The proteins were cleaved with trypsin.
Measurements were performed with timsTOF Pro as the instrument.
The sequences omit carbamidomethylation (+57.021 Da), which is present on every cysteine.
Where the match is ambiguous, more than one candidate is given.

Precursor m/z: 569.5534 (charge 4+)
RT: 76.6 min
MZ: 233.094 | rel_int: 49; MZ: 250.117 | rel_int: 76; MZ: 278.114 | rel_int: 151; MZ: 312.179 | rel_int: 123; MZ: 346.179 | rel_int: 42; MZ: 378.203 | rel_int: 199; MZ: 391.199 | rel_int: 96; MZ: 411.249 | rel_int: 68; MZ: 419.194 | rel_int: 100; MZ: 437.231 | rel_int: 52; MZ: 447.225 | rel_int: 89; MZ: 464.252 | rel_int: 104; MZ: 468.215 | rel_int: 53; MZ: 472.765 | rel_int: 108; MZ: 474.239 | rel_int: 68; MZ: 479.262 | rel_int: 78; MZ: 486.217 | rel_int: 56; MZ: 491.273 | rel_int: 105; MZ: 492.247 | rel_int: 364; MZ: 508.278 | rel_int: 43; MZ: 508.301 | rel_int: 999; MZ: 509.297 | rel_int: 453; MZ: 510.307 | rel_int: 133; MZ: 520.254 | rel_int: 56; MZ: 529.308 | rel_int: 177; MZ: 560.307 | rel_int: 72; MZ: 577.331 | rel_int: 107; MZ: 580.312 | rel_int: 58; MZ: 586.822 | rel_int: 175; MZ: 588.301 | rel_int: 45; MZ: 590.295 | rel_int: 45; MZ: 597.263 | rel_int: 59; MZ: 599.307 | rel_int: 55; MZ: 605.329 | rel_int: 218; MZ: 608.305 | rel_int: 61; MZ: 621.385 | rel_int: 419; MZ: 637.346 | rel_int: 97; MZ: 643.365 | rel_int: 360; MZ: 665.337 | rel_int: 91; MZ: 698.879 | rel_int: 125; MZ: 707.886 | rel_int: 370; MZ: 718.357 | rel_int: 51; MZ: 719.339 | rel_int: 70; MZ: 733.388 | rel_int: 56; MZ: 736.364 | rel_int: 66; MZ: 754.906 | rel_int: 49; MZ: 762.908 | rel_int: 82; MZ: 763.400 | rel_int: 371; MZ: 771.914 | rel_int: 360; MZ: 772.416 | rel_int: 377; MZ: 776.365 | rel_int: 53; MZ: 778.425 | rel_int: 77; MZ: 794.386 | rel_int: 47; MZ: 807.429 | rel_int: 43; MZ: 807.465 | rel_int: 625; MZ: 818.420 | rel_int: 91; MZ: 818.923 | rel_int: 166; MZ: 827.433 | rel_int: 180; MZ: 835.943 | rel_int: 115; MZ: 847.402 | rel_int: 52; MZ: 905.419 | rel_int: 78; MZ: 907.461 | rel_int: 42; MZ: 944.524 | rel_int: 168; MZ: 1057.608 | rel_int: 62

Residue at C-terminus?
Arginine (R)

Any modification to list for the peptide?
No, none to report.

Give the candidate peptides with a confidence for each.
TLYNIQQELDLHWIPVHR
Conf.: 0.99
Alternative assignments: n/a

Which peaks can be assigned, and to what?
250.117 = internal YN-CO, 278.114 = internal YN, 312.179 = y2, 378.203 = b3, 391.199 = internal LYN, 411.249 = y3, 437.231 = internal LHW, 464.252 = y7-NH3++, 472.765 = y7++, 474.239 = b4-H2O, 479.262 = internal LDLH, 491.273 = y4-NH3, 492.247 = b4, 508.301 = y4, 529.308 = y8++, 586.822 = y9++, 588.301 = b5-NH3, 605.329 = b5, 621.385 = y5, 643.365 = y10++, 698.879 = y11-H2O++, 707.886 = y11++, 733.388 = b6, 762.908 = y12-H2O++, 763.400 = y12-NH3++, 771.914 = y12++, 772.416 = y12++ M+1, 807.465 = y6, 827.433 = y13-NH3++, 835.943 = y13++, 944.524 = y7, 1057.608 = y8

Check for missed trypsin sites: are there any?
The peptide contains none.

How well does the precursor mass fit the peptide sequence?
The deviation from the calculated m/z of 569.5550 is -2.8 ppm.

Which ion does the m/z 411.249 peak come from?
m/z 411.249 is assigned as y3, that is, the last 3 residues (VHR), charge 1+.